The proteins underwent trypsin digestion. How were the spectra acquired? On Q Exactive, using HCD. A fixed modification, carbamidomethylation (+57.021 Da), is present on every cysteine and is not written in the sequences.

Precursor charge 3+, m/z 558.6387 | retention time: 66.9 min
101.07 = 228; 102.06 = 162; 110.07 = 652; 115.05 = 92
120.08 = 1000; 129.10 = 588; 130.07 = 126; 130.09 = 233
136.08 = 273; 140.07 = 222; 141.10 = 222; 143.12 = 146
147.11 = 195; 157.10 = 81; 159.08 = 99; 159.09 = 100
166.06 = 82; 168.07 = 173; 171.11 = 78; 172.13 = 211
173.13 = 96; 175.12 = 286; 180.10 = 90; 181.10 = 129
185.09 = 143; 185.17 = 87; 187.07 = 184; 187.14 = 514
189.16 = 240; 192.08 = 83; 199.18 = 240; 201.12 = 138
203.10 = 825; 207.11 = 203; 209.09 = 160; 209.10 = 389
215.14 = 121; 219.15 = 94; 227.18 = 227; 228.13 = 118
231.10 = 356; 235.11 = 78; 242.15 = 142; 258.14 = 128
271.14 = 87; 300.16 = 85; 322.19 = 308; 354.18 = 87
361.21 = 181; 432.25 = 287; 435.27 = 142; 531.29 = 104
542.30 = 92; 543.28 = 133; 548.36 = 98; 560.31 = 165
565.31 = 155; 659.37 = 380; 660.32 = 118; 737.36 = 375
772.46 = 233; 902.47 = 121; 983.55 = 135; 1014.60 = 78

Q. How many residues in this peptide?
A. Residues: 13.

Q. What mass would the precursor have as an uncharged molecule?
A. Applying (m/z − 1.00728) × 3 yields 1672.894 Da.

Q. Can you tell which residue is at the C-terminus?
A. That is arginine (R).

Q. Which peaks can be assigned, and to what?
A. 175.12 -> y1 +R, 565.31 -> y4 +LNY, 737.36 -> y6 +GD, 209.10 -> b2 +AH, 322.19 -> b3 +L, 435.27 -> b4 +I, 548.36 -> b5 +L, 110.07 -> imm(H), 120.08 -> imm(F), 136.08 -> imm(Y)

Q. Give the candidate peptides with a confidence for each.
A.
1) AHLILFK[+114.0429]GDLNYR [0.90]

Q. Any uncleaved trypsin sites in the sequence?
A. No site was missed.

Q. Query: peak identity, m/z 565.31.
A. m/z 565.31 = y4; the last 4 residues (LNYR), charge 1+.

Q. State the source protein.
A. Damage-control phosphatase ARMT1 (ARMT1, Q9H993), residues 359 to 371.

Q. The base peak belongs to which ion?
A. Ion: imm(F). m/z: 120.08. Corresponds to the immonium ion of phenylalanine.